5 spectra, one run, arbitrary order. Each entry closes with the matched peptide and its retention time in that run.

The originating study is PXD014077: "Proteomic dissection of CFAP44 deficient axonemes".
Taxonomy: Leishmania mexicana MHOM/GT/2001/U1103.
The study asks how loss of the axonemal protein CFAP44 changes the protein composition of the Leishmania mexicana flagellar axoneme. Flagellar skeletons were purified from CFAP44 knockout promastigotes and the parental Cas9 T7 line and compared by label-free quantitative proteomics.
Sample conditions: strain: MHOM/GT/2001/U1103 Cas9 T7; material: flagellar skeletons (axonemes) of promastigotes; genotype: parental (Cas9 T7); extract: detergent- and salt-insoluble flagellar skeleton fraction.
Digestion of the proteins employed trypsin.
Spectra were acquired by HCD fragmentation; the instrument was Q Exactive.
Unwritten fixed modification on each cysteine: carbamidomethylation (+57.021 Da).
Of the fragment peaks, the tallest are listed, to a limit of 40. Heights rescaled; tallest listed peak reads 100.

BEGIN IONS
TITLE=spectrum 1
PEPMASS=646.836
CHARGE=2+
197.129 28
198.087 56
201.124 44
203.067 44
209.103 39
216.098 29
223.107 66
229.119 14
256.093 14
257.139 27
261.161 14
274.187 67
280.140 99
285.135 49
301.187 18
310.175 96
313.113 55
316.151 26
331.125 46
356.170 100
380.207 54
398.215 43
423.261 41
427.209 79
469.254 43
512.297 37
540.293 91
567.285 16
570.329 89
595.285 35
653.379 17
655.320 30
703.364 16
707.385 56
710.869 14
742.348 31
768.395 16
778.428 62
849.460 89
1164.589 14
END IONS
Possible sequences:
1. GASDLAAHFLYK, confident, 99%
Peak annotations: 198.087 = b3-H2O, 216.098 = b3, 280.140 = AAH internal, 310.175 = y2, 313.113 = b4-H2O, 316.151 = SDL internal, 331.125 = b4, 356.170 = AHF internal, 398.215 = HFL internal, 423.261 = y3, 427.209 = AAHF internal, 469.254 = AHFL internal, 570.329 = y4, 707.385 = y5, 778.428 = y6, 849.460 = y7, 1164.589 = y10
Recorded at 50.4 min

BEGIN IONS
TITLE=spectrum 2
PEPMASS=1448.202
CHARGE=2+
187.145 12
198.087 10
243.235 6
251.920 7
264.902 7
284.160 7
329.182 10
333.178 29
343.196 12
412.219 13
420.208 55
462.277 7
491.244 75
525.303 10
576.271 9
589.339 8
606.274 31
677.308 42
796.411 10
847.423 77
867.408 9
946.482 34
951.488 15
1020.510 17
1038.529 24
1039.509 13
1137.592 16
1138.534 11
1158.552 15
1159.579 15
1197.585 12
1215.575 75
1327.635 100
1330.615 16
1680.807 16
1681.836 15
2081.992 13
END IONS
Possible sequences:
1. TLQSIAAEHSVATQQDGPDVGIADASGEK, confident, 99%
Peak annotations: 187.145 = a2, 329.182 = LQS internal, 333.178 = y3, 343.196 = b3, 412.219 = b4-H2O, 420.208 = y4, 491.244 = y5, 525.303 = b5-H2O, 606.274 = y6, 677.308 = y7, 796.411 = b8-H2O, 847.423 = y9, 946.482 = y10, 951.488 = b9, 1020.510 = b10-H2O, 1038.529 = b10, 1137.592 = b11, 1158.552 = y12, 1197.585 = y13-H2O, 1215.575 = y13, 1330.615 = y14, 1680.807 = b16, 2081.992 = y21
Recorded at 43.1 min

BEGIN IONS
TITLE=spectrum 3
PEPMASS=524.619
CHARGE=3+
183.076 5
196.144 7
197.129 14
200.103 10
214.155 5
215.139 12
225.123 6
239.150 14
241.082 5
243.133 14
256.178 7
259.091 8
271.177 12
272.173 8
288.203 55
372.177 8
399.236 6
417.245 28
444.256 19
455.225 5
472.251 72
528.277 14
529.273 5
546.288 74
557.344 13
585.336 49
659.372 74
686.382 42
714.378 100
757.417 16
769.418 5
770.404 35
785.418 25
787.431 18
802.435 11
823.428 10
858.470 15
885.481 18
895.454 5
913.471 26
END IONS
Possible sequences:
1. VRSELEAQLEELR, confident, 99%
Peak annotations: 200.103 = AQ internal, 215.139 = EL-CO internal, 225.123 = EL-H2O internal, 239.150 = b2-NH3, 241.082 = EE-H2O internal, 243.133 = EL internal, 256.178 = b2, 259.091 = EE internal, 271.177 = y2-NH3, 288.203 = y2, 372.177 = ELE internal, 399.236 = y3-H2O, 417.245 = y3, 444.256 = a4, 455.225 = b4-NH3, 472.251 = b4, 528.277 = y4-H2O, 546.288 = y4, 557.344 = a5, 585.336 = b5, 659.372 = y5, 686.382 = a6, 714.378 = b6, 757.417 = a7, 769.418 = y6-H2O, 770.404 = y6-NH3, 785.418 = b7, 787.431 = y6, 858.470 = y7, 885.481 = a8, 895.454 = b8-H2O, 913.471 = b8
Recorded at 49.1 min

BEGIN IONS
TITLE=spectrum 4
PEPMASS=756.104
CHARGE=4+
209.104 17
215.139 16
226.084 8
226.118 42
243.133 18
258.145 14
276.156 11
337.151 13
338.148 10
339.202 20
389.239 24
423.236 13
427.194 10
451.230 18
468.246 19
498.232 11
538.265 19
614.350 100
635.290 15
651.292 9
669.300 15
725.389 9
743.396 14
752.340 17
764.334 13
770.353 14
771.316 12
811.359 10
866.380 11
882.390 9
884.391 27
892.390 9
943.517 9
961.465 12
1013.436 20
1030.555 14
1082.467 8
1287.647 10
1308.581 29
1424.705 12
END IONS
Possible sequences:
1. LEAHSMTNESPSNQAHEQSSLEPQLEK, confident, 99%
Peak annotations: 209.104 = AH internal, 215.139 = a2, 226.118 = b4++, 243.133 = b2, 258.145 = y2-H2O, 276.156 = y2, 338.148 = EAH internal, 339.202 = PQL internal, 389.239 = y3, 423.236 = a4, 427.194 = PSNQ internal, 451.230 = b4, 468.246 = LEPQ internal, 498.232 = PSNQA internal, 538.265 = b5, 614.350 = y5, 635.290 = PSNQAH internal, 651.292 = b6-H2O, 669.300 = b6, 725.389 = y6-H2O, 743.396 = y6, 752.340 = b7-H2O, 770.353 = b7, 866.380 = b8-H2O, 884.391 = b8, 943.517 = y8, 961.465 = y17++, 1013.436 = b9, 1030.555 = y9, 1082.467 = b10-H2O, 1287.647 = y11, 1308.581 = b24-NH3++, 1424.705 = y12
Recorded at 31.8 min

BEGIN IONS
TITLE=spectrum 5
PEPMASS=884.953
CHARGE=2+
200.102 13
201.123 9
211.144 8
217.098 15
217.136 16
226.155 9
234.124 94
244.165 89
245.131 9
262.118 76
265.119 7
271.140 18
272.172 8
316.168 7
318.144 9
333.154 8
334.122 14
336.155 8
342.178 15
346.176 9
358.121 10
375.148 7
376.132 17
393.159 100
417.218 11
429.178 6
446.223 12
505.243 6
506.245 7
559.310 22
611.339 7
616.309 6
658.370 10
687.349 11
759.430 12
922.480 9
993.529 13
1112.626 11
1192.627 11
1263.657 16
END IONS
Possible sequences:
1. NFMIAAQAYTVLSDPK, confident, 99%
Peak annotations: 200.102 = AQ internal, 201.123 = TV internal, 217.136 = MI-CO internal, 226.155 = y2-H2O, 234.124 = a2, 244.165 = y2, 245.131 = MI internal, 262.118 = b2, 265.119 = YT internal, 271.140 = AAQ internal, 316.168 = MIA internal, 318.144 = AYT-H2O internal, 336.155 = AYT internal, 342.178 = AAQA internal, 375.148 = b3-H2O, 376.132 = b3-NH3, 393.159 = b3, 446.223 = y4, 506.245 = b4, 559.310 = y5, 658.370 = y6, 759.430 = y7, 922.480 = y8, 993.529 = y9, 1192.627 = y11, 1263.657 = y12
Recorded at 68.1 min